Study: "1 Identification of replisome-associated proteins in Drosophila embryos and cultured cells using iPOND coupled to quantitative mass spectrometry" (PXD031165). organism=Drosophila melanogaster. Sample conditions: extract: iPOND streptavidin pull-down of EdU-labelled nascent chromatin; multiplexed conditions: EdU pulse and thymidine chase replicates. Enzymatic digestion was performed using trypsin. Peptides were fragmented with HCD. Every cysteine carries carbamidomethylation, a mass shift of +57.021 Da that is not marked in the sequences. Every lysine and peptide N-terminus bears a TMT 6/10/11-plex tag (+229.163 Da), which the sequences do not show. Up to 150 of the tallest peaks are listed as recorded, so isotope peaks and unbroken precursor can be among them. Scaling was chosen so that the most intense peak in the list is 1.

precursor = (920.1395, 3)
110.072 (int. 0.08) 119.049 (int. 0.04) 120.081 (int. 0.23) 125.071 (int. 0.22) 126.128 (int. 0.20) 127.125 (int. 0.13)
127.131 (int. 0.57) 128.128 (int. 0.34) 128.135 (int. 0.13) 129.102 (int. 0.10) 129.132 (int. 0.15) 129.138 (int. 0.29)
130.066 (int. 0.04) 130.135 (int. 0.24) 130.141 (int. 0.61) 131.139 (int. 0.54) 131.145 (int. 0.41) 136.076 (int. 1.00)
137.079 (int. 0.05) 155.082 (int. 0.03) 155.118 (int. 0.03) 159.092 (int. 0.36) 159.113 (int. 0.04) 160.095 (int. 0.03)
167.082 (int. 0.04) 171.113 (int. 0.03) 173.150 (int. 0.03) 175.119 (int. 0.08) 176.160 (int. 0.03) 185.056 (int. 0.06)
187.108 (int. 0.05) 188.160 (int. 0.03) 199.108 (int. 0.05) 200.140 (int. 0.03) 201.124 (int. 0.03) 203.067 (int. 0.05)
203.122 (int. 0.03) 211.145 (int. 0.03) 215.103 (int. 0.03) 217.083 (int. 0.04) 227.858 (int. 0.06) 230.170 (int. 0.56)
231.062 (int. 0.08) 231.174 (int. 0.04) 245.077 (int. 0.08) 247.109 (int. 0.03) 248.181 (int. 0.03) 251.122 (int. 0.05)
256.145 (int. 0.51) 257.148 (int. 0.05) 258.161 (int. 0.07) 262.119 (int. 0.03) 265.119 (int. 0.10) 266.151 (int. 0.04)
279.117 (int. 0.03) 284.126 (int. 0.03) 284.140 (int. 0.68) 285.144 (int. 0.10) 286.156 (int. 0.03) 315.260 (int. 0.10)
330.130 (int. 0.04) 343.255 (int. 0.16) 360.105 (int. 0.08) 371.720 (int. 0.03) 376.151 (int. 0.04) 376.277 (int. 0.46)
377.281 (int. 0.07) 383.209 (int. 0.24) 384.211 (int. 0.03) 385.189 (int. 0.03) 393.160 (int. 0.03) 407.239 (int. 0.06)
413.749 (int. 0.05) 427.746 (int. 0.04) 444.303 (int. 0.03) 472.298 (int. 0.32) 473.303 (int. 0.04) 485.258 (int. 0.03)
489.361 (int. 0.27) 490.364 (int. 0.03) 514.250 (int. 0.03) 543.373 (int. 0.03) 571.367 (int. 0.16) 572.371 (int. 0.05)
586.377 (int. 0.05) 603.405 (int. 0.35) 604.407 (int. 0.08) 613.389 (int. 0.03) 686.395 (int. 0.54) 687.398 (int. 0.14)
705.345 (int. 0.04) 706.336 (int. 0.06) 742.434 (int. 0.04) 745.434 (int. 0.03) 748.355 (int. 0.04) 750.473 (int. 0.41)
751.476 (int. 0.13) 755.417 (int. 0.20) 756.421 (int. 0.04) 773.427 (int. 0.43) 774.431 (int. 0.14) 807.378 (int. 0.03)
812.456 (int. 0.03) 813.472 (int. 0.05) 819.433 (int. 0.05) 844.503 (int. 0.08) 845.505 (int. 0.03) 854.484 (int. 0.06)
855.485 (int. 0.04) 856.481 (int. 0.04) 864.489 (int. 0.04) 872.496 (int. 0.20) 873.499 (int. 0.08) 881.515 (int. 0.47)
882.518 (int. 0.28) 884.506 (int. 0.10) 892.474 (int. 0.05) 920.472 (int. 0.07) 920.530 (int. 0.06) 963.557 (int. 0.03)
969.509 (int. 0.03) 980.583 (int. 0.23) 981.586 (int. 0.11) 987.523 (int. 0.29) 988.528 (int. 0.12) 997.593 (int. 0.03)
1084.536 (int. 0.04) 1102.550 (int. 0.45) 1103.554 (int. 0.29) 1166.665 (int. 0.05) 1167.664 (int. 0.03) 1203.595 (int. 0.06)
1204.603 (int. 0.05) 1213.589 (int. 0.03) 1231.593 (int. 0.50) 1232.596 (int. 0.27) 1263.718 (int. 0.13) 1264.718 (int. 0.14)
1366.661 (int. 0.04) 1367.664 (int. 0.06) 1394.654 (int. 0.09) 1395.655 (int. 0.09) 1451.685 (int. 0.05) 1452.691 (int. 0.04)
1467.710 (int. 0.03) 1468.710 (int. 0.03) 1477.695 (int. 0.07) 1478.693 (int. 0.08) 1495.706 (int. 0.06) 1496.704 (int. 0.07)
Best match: IEVDSVDDEYTPWVMFNLK
Confidence: 99%
Modifications: only the fixed ones | Calculated monoisotopic mass: 2757.3977 Da | Matched intensity: 89% | Backbone bonds with an ion: 18 of 18 | Source protein: GH14121p (Dmel\CG8043, Q9VHN4) | Species: Drosophila melanogaster | Precursor neutral mass: 2757.397 Da | Residues whose order the peaks leave open: none
Fragment assignments: y1 +K at 376.277; y2 +L at 489.361; y3 +N at 603.405; y4 +F at 750.473; y5 +M at 881.515; y6 +V at 980.583; y7 +W at 1166.665; y8 +P at 1263.718; b1 +I at 343.255; b2 +E at 472.298; b3 +V at 571.367; b4 +D at 686.395; b5 +S at 773.427; b6 +V at 872.496; b7 +D at 987.523; b8 +D at 1102.550; b9 +E at 1231.593; b10 +Y at 1394.654; b11 +T at 1495.706; y3-NH3 at 586.377; y5-NH3 at 864.489; y6-NH3 at 963.557; b5-H2O at 755.417; b6-H2O at 854.484; b7-H2O at 969.509; b8-H2O at 1084.536; b9-H2O at 1213.589; b11-H2O at 1477.695; a1 at 315.260; a2 at 444.303; a3 at 543.373; a5 at 745.434; a6 at 844.503; a9 at 1203.595; a10 at 1366.661; a11 at 1467.710; internal-SV-CO at 159.113; internal-TP-CO at 171.113; internal-DS-H2O at 185.056; internal-SV at 187.108; internal-TP at 199.108; internal-DS at 203.067; internal-VD at 215.103; internal-DE-CO at 217.083; internal-DD at 231.062; internal-DE at 245.077; internal-YT-H2O at 247.109; internal-MF-CO at 251.122; internal-PW-CO at 256.145; internal-WV-CO at 258.161; internal-FN at 262.119; internal-YT at 265.119; internal-MF at 279.117; internal-PW at 284.140; internal-WV at 286.156; internal-VDD at 330.130; internal-DDE at 360.105; internal-PWV at 383.209; internal-TPW at 385.189; internal-MFN at 393.160; internal-PWVM at 514.250; immonium F at 120.081; immonium Y at 136.076; immonium W at 159.092; intact tag at 230.170; reporter at 126.128; reporter at 127.125; reporter at 127.131; reporter at 128.128; reporter at 128.135; reporter at 129.132; reporter at 129.138; reporter at 130.135; reporter at 130.141; reporter at 131.139; reporter at 131.145; immonium Y+i at 137.079; immonium W+i at 160.095; intact tag+i at 231.174; internal-PW-CO+i at 257.148; internal-PW+i at 285.144; y1+i at 377.281; internal-PWV+i at 384.211; b2+i at 473.303; y2+i at 490.364; b3+i at 572.371; y3+i at 604.407; b4+i at 687.398; y4+i at 751.476; b5-H2O+i at 756.421; b5+i at 774.431; a6+i at 845.505; b6-H2O+i at 855.485; b6-H2O+2i at 856.481; b6+i at 873.499; y5+i at 882.518; y6+i at 981.586; b7+i at 988.528; b8+i at 1103.554; y7+i at 1167.664; a9+i at 1204.603; b9+i at 1232.596; y8+i at 1264.718; b10+i at 1395.655; a11+i at 1468.710; b11-H2O+i at 1478.693; b11+i at 1496.704